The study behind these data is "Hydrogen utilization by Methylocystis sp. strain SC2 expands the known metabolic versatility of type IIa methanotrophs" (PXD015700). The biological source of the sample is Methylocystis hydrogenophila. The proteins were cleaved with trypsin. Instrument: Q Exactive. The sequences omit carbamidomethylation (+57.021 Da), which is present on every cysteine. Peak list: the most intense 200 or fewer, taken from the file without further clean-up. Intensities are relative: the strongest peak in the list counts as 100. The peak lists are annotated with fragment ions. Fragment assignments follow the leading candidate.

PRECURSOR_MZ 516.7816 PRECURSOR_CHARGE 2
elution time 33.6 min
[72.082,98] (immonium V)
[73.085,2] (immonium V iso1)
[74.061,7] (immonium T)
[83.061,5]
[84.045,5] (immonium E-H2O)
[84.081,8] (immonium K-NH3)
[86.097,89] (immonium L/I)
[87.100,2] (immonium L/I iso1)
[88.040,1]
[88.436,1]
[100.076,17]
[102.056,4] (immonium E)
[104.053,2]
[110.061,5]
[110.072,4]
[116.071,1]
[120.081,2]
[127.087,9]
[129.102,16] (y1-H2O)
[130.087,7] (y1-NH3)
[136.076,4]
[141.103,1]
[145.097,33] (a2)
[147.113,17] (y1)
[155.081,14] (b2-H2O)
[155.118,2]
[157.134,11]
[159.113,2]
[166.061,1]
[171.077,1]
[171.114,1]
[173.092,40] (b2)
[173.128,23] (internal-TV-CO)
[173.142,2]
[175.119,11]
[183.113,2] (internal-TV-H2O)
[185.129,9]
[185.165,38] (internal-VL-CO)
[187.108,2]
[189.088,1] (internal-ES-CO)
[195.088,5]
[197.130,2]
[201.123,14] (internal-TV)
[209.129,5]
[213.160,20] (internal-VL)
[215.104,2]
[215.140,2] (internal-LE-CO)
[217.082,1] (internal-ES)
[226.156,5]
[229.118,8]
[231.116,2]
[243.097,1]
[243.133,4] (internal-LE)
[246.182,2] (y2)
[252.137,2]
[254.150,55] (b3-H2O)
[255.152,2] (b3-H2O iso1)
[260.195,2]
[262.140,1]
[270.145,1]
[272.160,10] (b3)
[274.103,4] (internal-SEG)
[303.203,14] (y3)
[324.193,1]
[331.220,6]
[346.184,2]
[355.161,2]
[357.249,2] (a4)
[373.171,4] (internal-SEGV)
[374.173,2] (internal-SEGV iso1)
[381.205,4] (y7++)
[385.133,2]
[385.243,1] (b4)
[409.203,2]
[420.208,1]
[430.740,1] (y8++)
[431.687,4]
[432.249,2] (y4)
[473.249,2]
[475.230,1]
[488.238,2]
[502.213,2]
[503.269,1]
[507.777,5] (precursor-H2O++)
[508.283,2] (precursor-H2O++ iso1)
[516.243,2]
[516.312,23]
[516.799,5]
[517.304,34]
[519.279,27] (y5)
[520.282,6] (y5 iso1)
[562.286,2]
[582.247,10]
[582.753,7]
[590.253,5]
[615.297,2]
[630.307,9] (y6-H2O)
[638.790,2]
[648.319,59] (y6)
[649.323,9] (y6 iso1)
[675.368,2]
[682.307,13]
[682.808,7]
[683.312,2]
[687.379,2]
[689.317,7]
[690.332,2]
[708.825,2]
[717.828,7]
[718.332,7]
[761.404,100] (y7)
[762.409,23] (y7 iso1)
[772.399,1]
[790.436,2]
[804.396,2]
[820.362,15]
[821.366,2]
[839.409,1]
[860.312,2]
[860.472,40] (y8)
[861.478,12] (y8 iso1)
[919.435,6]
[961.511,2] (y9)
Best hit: ATVLESEGVK
Confidence in the match: 99%
Theoretical neutral mass: 1031.5499 Da
Measured neutral mass: 1031.549 Da